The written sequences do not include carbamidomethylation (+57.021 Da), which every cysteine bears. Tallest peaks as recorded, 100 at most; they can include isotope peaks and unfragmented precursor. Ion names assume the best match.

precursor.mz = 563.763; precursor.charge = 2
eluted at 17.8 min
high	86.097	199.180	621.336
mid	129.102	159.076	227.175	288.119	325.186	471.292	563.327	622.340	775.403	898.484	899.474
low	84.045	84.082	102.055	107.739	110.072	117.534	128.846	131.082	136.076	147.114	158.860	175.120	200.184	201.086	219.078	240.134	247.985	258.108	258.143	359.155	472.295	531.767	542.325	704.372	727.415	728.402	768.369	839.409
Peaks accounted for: immonium E-H2O (84.045); immonium E (102.055); a2 (131.082); b2 (159.076); y1 (175.120); GEA internal (258.108); b3 (288.119); b4 (359.155); p-CH4SO^2 (531.767); y5 (621.336); y5 13C (622.340); y6-CH4SO (704.372); y6 (768.369); y7 (839.409)
What it could be:
1. TGEAM[+15.9949]PTTFR (confidence 99%)
Modifications: oxidation on M5 | Theoretical neutral mass: 1125.5125 Da | Source protein: NmrA-like domain-containing protein (ASPBRDRAFT_36380, A0A1L9UZN0) | Residues: 153-162 | Protein's organism: Aspergillus brasiliensis | Neutral mass: 1125.511 Da

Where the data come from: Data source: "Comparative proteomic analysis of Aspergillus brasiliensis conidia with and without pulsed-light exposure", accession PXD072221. Biological source: Aspergillus brasiliensis CBS 101740. Sample details: strain: CBS 101740; material: conidia; treatment: pulsed light; dose: 1.24 J/cm2. The protease used was trypsin. The mass spectrometer was Q Exactive HF.